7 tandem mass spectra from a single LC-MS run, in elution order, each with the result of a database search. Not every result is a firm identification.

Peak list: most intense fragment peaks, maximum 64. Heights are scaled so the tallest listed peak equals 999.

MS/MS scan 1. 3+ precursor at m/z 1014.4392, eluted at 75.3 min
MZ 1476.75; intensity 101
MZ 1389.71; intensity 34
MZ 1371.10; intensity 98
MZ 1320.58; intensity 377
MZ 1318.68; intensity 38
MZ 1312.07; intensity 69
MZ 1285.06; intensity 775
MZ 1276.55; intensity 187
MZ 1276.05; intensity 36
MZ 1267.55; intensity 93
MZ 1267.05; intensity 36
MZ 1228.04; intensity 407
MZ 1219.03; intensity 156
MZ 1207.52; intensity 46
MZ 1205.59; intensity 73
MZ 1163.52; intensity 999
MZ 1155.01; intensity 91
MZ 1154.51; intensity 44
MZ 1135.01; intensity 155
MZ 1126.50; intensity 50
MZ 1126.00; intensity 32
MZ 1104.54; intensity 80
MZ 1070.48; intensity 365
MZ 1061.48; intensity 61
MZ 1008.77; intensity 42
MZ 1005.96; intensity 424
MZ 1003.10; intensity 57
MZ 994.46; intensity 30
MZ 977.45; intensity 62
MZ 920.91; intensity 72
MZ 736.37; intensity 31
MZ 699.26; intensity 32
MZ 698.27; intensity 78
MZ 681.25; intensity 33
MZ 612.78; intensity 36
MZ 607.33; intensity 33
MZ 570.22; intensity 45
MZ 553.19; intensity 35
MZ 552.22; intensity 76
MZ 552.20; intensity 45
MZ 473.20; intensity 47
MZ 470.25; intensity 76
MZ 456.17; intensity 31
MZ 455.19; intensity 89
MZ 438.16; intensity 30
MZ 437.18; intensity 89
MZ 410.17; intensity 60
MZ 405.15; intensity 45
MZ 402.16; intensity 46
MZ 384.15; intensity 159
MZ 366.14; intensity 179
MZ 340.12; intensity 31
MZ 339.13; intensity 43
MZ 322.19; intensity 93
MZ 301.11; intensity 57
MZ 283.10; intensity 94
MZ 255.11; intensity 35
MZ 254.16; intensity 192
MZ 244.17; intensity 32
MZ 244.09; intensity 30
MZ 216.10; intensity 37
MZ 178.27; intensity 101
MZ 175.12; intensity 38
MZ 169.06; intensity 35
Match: EGNTANEGEEGLD[Dehydrated]VFSWTEEEEREFR, 0.45; else EGNTANEGEEGLDVFS[Dehydrated]WTEEEEREFR, 0.40
The peaks do not settle the modification site.
Neutral mass: 3040.296 Da
Annotated peaks under the best match:
  175.12 y1
  322.19 y2
  607.33 y4
  736.37 y5
  994.46 y7
  612.78 y9^2
  920.91 y14^2
  977.45 y15^2
  1005.96 y16^2
  1070.48 y17^2
  1135.01 y18^2
  1163.52 y19^2
  1228.04 y20^2
  1285.06 y21^2
  1320.58 y22^2
  1371.10 y23^2
  301.11 b3
  402.16 b4
  473.20 b5
  1207.52 y9-NH3
  1061.48 y17-H2O^2
  1126.00 y18-H2O^2
  1126.50 y18-NH3^2
  1154.51 y19-H2O^2
  1155.01 y19-NH3^2
  1219.03 y20-H2O^2
  1276.05 y21-H2O^2
  1276.55 y21-NH3^2
  1312.07 y22-NH3^2
  169.06 b2-H2O
  283.10 b3-H2O
  384.15 b4-H2O
  455.19 b5-H2O
  456.17 b5-NH3
  570.22 b6-NH3
  698.27 b7-H2O
  699.26 b7-NH3
  1008.77 parent-NH3^3
  216.10 internal NT
  244.09 internal NE

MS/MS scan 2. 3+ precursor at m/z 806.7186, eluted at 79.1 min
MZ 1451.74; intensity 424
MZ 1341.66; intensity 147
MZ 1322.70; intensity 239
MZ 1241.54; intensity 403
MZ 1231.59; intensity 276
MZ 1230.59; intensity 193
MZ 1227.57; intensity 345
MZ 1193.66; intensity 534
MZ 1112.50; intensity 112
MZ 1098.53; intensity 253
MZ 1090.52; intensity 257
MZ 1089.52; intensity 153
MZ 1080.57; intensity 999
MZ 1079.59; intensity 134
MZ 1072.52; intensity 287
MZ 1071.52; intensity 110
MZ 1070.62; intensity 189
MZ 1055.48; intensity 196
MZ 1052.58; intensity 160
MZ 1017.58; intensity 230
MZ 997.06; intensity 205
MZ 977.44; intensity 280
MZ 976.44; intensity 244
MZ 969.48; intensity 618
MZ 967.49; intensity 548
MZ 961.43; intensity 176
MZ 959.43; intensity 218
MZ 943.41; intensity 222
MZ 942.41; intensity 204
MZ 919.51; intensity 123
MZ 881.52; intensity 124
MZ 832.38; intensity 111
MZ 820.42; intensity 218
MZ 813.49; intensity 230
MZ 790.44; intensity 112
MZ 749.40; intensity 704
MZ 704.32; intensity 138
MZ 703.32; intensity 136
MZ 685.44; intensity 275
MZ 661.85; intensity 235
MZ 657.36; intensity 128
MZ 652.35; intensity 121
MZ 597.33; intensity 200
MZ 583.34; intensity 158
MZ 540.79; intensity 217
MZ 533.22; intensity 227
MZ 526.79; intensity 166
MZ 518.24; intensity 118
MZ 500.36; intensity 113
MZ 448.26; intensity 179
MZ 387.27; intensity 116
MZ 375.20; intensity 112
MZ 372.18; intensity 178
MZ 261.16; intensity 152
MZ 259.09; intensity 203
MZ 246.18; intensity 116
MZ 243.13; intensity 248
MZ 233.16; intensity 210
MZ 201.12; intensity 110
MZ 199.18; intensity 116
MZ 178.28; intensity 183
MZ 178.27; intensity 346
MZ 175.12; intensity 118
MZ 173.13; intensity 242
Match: FLQGTQADDLVSAIQQNANHFT, 0.90
Modifications: none; Monoisotopic mass: 2417.1612 Da; Mass error: -11.2 ppm; Neutral mass: 2417.134 Da; Termini: one end was not made by the enzyme
Annotated peaks:
  518.24 y4
  703.32 y6
  959.43 y8
  1072.52 y9
  1230.59 y11
  261.16 b2
  976.44 b9
  1089.52 b10
  942.41 y8-NH3
  1071.52 b10-H2O
  233.16 a2
  943.41 y8-NH3 iso1
  977.44 b9 iso1
  1231.59 y11 iso1

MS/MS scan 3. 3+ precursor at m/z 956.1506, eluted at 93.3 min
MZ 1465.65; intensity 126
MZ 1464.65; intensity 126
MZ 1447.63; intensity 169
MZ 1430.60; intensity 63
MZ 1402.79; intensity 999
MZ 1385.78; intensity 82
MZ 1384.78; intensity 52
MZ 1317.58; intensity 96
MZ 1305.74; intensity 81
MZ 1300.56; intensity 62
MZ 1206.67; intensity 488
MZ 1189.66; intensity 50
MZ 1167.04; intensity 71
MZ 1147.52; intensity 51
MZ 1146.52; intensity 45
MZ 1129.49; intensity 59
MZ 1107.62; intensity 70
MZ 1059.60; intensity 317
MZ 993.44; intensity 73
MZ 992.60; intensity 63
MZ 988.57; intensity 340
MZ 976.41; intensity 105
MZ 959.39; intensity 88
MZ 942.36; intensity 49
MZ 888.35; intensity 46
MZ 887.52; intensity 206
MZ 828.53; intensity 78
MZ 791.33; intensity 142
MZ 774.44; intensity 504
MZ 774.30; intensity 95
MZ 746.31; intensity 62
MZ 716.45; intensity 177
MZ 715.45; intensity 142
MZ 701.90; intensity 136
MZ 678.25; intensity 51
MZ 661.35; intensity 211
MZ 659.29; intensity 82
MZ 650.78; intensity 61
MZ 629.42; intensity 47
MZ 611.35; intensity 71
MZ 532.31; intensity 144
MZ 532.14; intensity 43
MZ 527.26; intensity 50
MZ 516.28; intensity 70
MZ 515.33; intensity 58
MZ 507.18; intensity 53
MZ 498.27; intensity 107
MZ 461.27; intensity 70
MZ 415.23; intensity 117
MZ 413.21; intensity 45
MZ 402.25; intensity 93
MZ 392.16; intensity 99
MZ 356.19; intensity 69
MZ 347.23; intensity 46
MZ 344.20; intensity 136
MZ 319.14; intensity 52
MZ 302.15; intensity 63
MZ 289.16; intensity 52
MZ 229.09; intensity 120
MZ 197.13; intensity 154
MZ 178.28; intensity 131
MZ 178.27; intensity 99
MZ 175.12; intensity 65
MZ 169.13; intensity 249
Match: NNYDGNLNAK[Acetyl]NGFPVFATIIEANSIK, 0.90
Modifications: acetylation on K10; Monoisotopic mass: 2865.4297 Da; Mass error: +0.1 ppm; Neutral mass: 2865.430 Da
Annotated peaks:
  347.23 y3
  461.27 y4
  532.31 y5
  661.35 y6
  774.44 y7
  887.52 y8
  988.57 y9
  1059.60 y10
  1206.67 y11
  1305.74 y12
  1402.79 y13
  701.90 y13^2
  229.09 b2
  392.16 b3
  507.18 b4
  678.25 b6
  791.33 b7
  976.41 b9
  1146.52 b10
  1317.58 b12
  659.29 b12^2
  1464.65 b13
  1384.78 y13-H2O
  1385.78 y13-NH3
  774.30 b7-NH3
  888.35 b8-NH3
  959.39 b9-NH3
  1129.49 b10-NH3
  1300.56 b12-NH3
  650.78 b12-NH3^2
  1447.63 b13-NH3
  169.13 internal PV-CO
  197.13 internal PV
  302.15 internal GFP
  319.14 internal NGF
  344.20 internal FPV
  356.19 internal NAK[Acetyl]
  413.21 internal NLNA
  415.23 internal PVFA
  516.28 internal PVFAT
  1147.52 b10 iso1
  1465.65 b13 iso1

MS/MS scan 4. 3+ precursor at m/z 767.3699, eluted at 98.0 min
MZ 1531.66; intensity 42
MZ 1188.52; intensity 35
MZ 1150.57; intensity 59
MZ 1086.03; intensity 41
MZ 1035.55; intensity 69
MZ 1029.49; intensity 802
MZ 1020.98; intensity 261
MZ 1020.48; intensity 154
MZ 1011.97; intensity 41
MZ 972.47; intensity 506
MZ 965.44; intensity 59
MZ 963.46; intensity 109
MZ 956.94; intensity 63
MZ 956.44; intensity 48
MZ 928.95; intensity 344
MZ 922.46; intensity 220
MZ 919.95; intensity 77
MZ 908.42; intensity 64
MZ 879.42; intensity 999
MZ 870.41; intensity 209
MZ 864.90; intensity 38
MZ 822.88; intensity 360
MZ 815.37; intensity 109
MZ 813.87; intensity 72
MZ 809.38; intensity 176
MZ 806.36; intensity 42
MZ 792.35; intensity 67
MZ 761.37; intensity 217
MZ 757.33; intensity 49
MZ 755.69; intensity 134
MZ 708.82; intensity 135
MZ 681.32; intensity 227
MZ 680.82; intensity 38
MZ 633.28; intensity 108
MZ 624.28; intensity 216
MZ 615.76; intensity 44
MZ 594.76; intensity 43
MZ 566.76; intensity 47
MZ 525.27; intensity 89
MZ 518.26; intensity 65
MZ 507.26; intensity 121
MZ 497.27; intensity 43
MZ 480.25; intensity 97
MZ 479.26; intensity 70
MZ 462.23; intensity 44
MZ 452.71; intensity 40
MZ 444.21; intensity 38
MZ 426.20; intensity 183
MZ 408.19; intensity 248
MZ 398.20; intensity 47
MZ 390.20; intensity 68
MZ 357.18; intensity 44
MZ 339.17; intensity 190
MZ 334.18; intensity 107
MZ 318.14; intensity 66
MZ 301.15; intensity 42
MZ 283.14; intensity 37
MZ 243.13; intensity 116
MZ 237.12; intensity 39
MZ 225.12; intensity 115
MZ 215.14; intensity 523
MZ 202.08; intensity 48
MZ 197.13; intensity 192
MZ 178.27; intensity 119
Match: ELNSVIIDLDDILQYQNEK + a calcium ion in place of two protons (+37.947 Da) (site open), 0.90
Neutral mass: 2299.088 Da
Annotated peaks:
  390.20 y3
  518.26 y4
  681.32 y5
  809.38 y6
  922.46 y7
  1035.55 y8
  1188.52 y9
  594.76 y9^2
  708.82 y11^2
  1531.66 y12
  822.88 y13^2
  879.42 y14^2
  928.95 y15^2
  972.47 y16^2
  1029.49 y17^2
  1086.03 y18^2
  243.13 b2
  357.18 b3
  444.21 b4
  792.35 y6-NH3
  757.33 y12-H2O^2
  813.87 y13-H2O^2
  870.41 y14-H2O^2
  919.95 y15-H2O^2
  963.46 y16-H2O^2
  1020.48 y17-H2O^2
  1020.98 y17-NH3^2
  225.12 b2-H2O
  339.17 b3-H2O
  426.20 b4-H2O
  525.27 b5-H2O
  215.14 a2
  761.37 parent-H2O^3
  202.08 internal NS
  283.14 internal NSV-H2O
  301.15 internal NSV

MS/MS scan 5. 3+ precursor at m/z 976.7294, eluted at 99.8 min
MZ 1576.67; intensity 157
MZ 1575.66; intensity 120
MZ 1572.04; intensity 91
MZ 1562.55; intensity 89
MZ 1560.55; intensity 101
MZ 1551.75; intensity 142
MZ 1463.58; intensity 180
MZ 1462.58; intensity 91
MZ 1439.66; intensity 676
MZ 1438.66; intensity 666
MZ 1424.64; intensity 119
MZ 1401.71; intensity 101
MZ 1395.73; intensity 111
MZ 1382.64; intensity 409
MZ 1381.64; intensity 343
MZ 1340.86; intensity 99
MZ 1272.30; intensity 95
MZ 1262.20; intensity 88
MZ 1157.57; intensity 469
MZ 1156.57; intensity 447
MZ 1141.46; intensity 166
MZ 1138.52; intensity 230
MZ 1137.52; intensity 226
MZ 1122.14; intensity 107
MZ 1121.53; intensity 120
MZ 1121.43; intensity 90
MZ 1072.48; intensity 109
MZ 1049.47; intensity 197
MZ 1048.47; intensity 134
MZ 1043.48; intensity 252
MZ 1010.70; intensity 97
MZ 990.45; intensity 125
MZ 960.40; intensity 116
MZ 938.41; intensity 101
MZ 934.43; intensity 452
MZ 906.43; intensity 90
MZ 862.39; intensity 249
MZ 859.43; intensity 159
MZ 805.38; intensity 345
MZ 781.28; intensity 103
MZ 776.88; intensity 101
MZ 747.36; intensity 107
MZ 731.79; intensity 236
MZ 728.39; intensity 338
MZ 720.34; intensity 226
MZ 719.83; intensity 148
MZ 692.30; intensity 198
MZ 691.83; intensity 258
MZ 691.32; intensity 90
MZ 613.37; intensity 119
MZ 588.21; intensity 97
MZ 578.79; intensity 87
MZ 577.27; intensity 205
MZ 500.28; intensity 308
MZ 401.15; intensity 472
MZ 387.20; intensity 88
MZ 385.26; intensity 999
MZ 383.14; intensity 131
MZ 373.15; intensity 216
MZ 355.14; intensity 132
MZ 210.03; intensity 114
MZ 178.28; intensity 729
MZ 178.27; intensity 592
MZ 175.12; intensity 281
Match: RQYEDLENS[Phospho]DDDLLS[Phospho]DMDIDPLR at M+1, 0.99
Modifications: phosphorylation on S9 and phosphorylation on S15; Monoisotopic mass: 2926.1617 Da; Neutral mass: 2927.166 Da (M+1 peak)
Annotated peaks:
  175.12 y1
  385.26 y3
  500.28 y4
  613.37 y5
  728.39 y6
  859.43 y7
  1141.46 y9
  577.27 b4
  692.30 b5
  805.38 b6
  934.43 b7
  1048.47 b8
  1560.55 b12
  1043.48 y9-H3PO4
  1156.57 y10-H3PO4
  578.79 y10-H3PO4^2
  1462.58 b12-H3PO4
  731.79 b12-H3PO4^2
  1575.66 b13-H3PO4
  906.43 a7
  1049.47 b8 iso1
  1157.57 y10-H3PO4 iso1
  1463.58 b12-H3PO4 iso1
  1576.67 b13-H3PO4 iso1

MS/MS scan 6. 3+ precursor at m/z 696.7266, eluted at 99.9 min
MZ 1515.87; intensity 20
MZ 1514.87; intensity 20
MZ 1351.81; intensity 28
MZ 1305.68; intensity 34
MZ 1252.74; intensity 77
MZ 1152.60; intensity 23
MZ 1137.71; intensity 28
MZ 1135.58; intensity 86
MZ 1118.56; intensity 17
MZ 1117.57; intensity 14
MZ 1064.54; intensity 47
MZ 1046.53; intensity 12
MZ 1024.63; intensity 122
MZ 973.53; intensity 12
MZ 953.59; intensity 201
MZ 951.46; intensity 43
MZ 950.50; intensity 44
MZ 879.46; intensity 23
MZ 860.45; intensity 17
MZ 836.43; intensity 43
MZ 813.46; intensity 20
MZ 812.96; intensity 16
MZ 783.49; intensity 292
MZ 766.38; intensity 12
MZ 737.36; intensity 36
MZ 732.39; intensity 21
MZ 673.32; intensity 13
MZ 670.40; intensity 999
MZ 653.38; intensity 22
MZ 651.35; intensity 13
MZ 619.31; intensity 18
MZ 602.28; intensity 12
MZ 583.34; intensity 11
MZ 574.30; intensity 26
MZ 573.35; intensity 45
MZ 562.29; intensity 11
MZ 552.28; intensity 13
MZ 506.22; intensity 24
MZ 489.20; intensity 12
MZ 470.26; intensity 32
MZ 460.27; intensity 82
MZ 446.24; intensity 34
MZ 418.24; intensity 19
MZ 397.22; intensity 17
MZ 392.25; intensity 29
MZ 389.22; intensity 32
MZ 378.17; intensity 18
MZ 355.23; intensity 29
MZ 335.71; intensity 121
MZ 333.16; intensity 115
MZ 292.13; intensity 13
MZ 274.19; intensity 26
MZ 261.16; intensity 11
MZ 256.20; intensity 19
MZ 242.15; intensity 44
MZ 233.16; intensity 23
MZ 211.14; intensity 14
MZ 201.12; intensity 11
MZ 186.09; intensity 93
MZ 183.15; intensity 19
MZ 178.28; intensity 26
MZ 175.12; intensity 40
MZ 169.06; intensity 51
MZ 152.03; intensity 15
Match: GQFIQYVDLAK[Acetyl]LPLWVR, 0.90
Modifications: acetylation on K11; Monoisotopic mass: 2087.1568 Da; Mass error: +0.6 ppm; Neutral mass: 2087.158 Da
Annotated peaks:
  175.12 y1
  274.19 y2
  460.27 y3
  573.35 y4
  670.40 y5
  335.71 y5^2
  783.49 y6
  392.25 y6^2
  953.59 y7
  1024.63 y8
  1137.71 y9
  1252.74 y10
  1351.81 y11
  1514.87 y12
  186.09 b2
  333.16 b3
  446.24 b4
  574.30 b5
  737.36 b6
  836.43 b7
  951.46 b8
  1064.54 b9
  1135.58 b10
  1305.68 b11
  653.38 y5-NH3
  812.96 y13-H2O^2
  169.06 b2-NH3
  1046.53 b9-H2O
  1117.57 b10-H2O
  1118.56 b10-NH3
  418.24 a4
  183.15 internal LP-CO
  211.14 internal LP
  233.16 internal FI-CO
  242.15 internal IQ
  261.16 internal FI
  292.13 internal QY
  355.23 internal LAK[Acetyl]
  378.17 internal YVD
  389.22 internal QFI
  397.22 internal PLW
  470.26 internal DLAK[Acetyl]
  506.22 internal QYVD
  552.28 internal FIQY
  813.46 y13-H2O^2 iso1
  1515.87 y12 iso1

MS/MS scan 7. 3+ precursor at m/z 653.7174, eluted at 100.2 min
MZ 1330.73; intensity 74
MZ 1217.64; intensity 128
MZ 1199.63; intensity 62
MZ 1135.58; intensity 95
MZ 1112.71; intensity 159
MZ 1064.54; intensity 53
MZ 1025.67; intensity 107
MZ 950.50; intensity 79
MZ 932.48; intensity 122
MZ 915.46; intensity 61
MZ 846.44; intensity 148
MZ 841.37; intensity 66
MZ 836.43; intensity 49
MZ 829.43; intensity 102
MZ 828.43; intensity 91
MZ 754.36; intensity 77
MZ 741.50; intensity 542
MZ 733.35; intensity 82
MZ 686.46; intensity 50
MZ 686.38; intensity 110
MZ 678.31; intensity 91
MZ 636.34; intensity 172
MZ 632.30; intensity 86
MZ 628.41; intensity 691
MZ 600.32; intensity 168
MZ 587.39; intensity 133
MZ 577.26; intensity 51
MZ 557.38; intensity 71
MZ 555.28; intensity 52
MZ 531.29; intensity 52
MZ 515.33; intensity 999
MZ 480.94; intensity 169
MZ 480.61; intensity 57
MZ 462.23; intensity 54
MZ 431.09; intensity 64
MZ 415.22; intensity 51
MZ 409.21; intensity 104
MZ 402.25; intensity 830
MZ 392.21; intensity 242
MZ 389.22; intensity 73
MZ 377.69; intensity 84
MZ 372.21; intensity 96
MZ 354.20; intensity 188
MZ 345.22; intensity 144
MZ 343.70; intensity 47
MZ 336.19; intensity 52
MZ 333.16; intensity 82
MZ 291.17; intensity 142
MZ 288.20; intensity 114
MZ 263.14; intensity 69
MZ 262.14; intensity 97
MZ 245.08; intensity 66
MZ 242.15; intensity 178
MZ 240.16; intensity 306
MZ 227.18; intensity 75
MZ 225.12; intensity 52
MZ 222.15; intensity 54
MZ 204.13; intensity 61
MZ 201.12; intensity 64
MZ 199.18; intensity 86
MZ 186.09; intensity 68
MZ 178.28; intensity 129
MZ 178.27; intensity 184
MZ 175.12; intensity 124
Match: RLQFN[Deamidated]ETLSKLILGGLR, 0.70; else RLQ[Deamidated]FNETLSKLILGGLR, 0.20
Neutral mass: 1958.130 Da
Annotated peaks under the best match:
  175.12 y1
  288.20 y2
  345.22 y3
  402.25 y4
  515.33 y5
  628.41 y6
  741.50 y7
  389.22 internal LQF

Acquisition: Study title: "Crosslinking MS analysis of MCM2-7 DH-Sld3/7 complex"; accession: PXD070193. The sample was taken from Saccharomyces cerevisiae. Crosslinking mass spectrometry was used to check the 3D organisation of the phosphorylated MCM2-7 double hexamer bound to Sld3-Sld7, especially the flexible Sld3/7 regions, in support of cryo-EM models. A single BS3-crosslinked preparation was digested and fractionated by size exclusion chromatography, and each fraction was analysed by LC-MS/MS, with some fractions injected twice. Conditions of this sample: run type: fraction series; material: purified MCM2-7 double hexamer-Sld3/Sld7 protein complex; treatment: BS3 crosslinking; dose: 5 mM BS3; extract: tryptic peptides, size exclusion enriched crosslinked peptides; fraction: SEC fraction 8. The enzyme used for digestion was trypsin. MS used: Orbitrap Fusion Lumos.